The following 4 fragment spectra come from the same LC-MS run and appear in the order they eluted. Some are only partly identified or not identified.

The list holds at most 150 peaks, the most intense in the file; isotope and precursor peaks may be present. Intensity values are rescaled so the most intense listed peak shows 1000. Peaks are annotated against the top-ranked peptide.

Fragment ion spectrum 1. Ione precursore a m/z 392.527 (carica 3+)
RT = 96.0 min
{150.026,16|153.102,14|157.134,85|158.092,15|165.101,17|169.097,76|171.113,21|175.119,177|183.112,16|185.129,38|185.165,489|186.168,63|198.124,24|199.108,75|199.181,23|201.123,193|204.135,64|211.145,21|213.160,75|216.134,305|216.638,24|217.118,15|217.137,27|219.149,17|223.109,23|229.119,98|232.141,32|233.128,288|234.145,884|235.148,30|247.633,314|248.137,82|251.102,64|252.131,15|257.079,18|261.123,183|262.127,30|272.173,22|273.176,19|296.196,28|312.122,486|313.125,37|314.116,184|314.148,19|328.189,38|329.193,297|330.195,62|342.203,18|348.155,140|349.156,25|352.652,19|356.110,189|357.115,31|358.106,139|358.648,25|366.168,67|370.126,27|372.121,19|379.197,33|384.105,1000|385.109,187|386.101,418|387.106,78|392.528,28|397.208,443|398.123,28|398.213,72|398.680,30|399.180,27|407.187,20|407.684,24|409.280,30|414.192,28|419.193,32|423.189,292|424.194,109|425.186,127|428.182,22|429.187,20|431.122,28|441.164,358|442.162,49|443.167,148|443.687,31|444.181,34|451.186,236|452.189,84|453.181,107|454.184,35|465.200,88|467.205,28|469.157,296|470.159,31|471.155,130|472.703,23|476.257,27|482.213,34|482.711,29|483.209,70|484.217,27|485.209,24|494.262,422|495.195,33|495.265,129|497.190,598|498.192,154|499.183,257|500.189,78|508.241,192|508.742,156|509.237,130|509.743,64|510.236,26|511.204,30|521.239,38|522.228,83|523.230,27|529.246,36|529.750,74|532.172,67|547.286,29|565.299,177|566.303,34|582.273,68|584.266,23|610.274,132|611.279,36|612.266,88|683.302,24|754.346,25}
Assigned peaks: -
Proposed peptides: unidentified

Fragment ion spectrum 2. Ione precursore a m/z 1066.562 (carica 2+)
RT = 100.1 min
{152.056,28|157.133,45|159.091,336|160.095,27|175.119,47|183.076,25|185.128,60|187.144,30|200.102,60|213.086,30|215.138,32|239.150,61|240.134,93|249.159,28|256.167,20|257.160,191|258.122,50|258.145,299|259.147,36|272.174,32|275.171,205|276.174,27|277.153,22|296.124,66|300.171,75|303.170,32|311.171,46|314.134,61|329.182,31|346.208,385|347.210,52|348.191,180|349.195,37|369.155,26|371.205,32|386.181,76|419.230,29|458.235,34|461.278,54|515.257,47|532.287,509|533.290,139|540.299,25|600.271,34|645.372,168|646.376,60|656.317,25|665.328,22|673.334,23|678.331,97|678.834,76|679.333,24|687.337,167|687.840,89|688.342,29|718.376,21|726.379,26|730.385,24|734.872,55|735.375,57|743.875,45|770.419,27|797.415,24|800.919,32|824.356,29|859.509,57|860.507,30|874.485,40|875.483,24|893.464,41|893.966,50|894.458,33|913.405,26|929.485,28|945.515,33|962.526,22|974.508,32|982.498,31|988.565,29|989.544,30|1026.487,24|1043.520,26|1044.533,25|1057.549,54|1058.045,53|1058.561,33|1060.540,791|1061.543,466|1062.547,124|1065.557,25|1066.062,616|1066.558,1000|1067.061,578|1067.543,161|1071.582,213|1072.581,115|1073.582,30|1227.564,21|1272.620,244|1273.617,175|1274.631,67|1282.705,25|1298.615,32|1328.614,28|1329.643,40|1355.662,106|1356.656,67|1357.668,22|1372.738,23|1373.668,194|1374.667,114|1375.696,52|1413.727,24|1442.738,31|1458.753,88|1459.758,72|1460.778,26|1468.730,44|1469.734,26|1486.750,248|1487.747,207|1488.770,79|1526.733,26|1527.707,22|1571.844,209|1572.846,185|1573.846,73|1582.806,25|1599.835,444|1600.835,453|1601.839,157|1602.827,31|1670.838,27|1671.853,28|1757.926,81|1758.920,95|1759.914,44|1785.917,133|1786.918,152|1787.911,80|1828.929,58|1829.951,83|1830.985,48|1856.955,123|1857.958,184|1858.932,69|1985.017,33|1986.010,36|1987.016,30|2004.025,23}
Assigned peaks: -
Proposed peptides: no reliable match

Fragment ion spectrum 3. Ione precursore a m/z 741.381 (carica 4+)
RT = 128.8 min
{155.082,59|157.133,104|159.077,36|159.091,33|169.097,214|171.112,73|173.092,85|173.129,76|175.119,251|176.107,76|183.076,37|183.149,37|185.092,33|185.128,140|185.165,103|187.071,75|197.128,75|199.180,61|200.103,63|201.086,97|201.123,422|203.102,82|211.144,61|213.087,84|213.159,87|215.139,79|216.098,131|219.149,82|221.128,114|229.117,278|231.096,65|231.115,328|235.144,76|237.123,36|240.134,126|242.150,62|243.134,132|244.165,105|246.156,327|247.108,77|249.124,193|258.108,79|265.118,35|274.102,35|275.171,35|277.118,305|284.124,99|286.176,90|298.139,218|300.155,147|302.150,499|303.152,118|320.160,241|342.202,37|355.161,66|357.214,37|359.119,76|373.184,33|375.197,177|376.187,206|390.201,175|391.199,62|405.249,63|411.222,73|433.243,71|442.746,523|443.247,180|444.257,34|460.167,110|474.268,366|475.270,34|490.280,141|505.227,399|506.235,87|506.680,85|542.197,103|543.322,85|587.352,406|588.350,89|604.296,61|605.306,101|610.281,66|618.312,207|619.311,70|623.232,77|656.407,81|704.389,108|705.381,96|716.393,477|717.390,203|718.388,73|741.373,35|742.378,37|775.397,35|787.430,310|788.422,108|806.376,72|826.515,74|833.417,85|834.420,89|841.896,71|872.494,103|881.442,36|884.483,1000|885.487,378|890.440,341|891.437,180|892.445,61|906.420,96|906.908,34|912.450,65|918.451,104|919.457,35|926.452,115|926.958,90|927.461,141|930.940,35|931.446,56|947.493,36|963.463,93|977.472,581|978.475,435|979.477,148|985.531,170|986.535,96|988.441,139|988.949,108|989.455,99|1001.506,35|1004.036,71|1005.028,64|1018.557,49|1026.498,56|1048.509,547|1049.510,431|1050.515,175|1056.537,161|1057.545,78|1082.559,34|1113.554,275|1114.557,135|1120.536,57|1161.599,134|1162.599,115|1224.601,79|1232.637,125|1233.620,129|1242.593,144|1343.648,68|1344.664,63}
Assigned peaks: -
Proposed peptides: no peptide assigned
Some peaks fit a peptide that may have been co-isolated: DLFEIVYTEGGDPAEIVEAR (3+, m/z 741.70): y_1 175.119, b_2 229.117, y_2 246.156, y_3 375.197, b_3 376.187, y_4 474.268, b_4 505.227, y_5 587.352, b_5 618.312, y_6 716.393, y_7 787.430, y_8 884.483, y_10 1056.537, y_11 1113.554, y_12 1242.593, y_13 1343.648

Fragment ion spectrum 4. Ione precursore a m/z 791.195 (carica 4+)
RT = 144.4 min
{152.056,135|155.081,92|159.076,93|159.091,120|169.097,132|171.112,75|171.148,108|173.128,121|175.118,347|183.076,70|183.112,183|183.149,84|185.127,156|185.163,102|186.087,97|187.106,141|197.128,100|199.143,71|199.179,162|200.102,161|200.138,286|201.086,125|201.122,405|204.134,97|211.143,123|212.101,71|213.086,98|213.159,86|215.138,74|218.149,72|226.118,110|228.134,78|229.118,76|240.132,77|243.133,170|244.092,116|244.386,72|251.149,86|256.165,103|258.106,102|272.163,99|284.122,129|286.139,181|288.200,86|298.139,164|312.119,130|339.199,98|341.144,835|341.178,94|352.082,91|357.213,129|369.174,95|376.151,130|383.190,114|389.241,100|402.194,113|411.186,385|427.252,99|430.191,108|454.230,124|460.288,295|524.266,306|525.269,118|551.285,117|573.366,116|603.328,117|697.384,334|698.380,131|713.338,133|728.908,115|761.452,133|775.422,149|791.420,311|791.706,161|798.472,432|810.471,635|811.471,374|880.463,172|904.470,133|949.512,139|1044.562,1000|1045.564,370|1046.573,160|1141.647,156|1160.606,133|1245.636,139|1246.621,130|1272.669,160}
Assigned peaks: -
Proposed peptides: unassigned

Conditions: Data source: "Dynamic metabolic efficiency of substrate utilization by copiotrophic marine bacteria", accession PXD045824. Species listed for the study: Alteromonas macleodii and Ruegeria pomeroyi DSS-3. Recorded for this sample: strain: DSS-3; material: cells; medium: glucose + acetate. Digestion of the proteins employed trypsin. Spectra from Orbitrap Fusion.